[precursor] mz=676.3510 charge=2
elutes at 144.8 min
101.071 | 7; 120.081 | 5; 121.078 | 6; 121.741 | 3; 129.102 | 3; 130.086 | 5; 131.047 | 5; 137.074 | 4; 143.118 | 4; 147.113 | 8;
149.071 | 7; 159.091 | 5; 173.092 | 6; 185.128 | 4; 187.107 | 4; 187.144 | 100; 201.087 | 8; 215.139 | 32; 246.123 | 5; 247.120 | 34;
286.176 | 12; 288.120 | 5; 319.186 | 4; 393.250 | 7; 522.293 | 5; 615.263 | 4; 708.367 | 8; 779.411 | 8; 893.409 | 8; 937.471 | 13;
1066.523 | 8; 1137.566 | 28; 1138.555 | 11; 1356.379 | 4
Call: TLAESAAWEFVK
Match confidence: firm, 99%
Lower-ranked matches: none in contention
Modifications: none; Formula: C63H94N14O19; Error: +4.1 ppm; Explained intensity: 71%; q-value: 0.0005; Protein match: NAD-dependent epimerase/dehydratase domain-containing protein (LOC112284752, A9SGB7); Location: 162-173; Species: Physcomitrium patens; Observed mass: 1350.687 Da; Order not shown by the fragments: T1-L2, S5-A6, F10-V11
Peak identities:
101.071 | 7 [?]; 120.081 | 5 [immonium F]; 121.078 | 6 [?]; 121.741 | 3 [?]; 129.102 | 3 [y1-H2O+]; 130.086 | 5 [y1-NH3+]; 131.047 | 5 [?]; 137.074 | 4 [?]; 143.118 | 4 [?]; 147.113 | 8 [y1+];
149.071 | 7 [?]; 159.091 | 5 [immonium W]; 173.092 | 6 [int(AE-CO)]; 185.128 | 4 [int(LA)]; 187.107 | 4 [?]; 187.144 | 100 [a2+]; 201.087 | 8 [int(AE)]; 215.139 | 32 [b2+]; 246.123 | 5 [?]; 247.120 | 34 [?];
286.176 | 12 [b3+]; 288.120 | 5 [int(AES)]; 319.186 | 4 [?]; 393.250 | 7 [y3+]; 522.293 | 5 [y4+]; 615.263 | 4 [?]; 708.367 | 8 [y5+]; 779.411 | 8 [y6+]; 893.409 | 8 [?]; 937.471 | 13 [y8+];
1066.523 | 8 [y9+]; 1137.566 | 28 [y10+]; 1138.555 | 11 [?]; 1356.379 | 4 [?]

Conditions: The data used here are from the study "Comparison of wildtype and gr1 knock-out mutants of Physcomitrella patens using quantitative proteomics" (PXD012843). The sample was prepared from Physcomitrium patens. The enzyme used for digestion was trypsin. Fragment spectra were generated by HCD and measured on Q Exactive.